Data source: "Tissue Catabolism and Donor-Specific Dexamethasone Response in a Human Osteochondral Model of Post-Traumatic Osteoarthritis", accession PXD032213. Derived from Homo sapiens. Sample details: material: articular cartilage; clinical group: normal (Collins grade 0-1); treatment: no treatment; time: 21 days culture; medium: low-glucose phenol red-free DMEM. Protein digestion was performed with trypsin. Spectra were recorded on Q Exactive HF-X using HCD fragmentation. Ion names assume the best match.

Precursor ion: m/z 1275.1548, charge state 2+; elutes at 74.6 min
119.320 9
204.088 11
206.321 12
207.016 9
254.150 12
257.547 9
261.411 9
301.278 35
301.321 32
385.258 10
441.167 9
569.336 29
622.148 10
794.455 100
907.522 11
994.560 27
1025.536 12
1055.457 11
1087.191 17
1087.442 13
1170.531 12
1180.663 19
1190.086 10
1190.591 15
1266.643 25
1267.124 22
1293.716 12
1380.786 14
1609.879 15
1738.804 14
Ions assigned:
mz,ion
385.258,y3 +PLR
569.336,y5 +PS
794.455,y7 +PQ
907.522,y8 +I
994.560,y9 +S
1180.663,y11 +SV
1380.786,y13 +SL
1609.879,y15 +DN
1190.086,y22 2+
1055.457,b10
254.150,b3-H2O
1738.804,b17-NH3
1266.643,p-NH3 2+
441.167,internal TSDH
1190.591,y22 2+ M+1
Potential peptides:
* AVTVETSDHDNSLSVSIPQPSPLR, 0.90
Modified residues: none | Elemental formula: C108H177N31O40 | Error: +7.1 ppm | Bond coverage: 10 of 23 | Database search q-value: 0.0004 | From protein: Aggrecan core protein (ACAN, P16112) | Location: 17-40 | Precursor neutral mass: 2548.295 Da | Peptide ends: one end was not made by the enzyme | Order taken from the database: A1-V2, T3-H9, S12-L13, S14-V15, P18-Q19, P20-S21, P22-R24